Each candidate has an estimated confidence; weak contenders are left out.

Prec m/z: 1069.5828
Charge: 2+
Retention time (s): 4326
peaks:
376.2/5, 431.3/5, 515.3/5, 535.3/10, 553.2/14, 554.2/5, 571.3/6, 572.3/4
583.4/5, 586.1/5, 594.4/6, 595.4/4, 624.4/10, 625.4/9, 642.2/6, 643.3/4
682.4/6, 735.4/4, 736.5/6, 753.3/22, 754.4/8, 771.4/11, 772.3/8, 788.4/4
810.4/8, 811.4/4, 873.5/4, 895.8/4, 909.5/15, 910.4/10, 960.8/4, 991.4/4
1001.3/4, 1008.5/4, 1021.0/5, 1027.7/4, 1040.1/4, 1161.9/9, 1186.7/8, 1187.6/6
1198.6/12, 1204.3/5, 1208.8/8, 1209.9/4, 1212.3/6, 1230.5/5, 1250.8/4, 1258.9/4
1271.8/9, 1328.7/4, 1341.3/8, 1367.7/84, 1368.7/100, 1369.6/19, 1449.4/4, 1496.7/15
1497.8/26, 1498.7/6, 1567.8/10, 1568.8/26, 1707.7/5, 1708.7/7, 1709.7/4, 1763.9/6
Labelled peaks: y10 at 1367.7, b8-H2O at 753.3, y11 at 1496.7, y6 at 909.5, b6-H2O at 553.2, b8 at 771.4, b7-H2O at 624.4, y12 at 1567.8, y6 M+1 at 910.4, y5 at 810.4, b6 at 571.3, y3 at 594.4, y1 at 376.2, b6-H2O M+1 at 554.2, y7 at 1008.5, b13 at 1328.7, y5 M+1 at 811.4
What it could be:
- SLVASLAEPDFVVTDFAK[TMT6plex] (fairly confident)
PTMs: a TMT 6/10/11-plex tag on K18 | Calculated monoisotopic mass: 2137.1510 Da | Share of listed intensity explained: 36% | Bonds covered: 8 of 17 | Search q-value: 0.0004 | Protein's organism: Homo sapiens | Neutral mass: 2137.151 Da

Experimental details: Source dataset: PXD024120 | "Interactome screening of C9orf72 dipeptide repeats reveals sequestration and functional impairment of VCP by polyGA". Sample: Homo sapiens. Sample conditions: strain: HEK293T; material: cells; extract: streptavidin pull-down of biotinylated proteins; mixed conditions: BioID2 alone, BioID2-polyGP, -polyGA, -polyPA, -polyGR, -polyPR, pools. The sample was digested using trypsin. Measured on Orbitrap Fusion Lumos (CID). Fragments were measured at unit resolution, so match them within 0.5 m/z.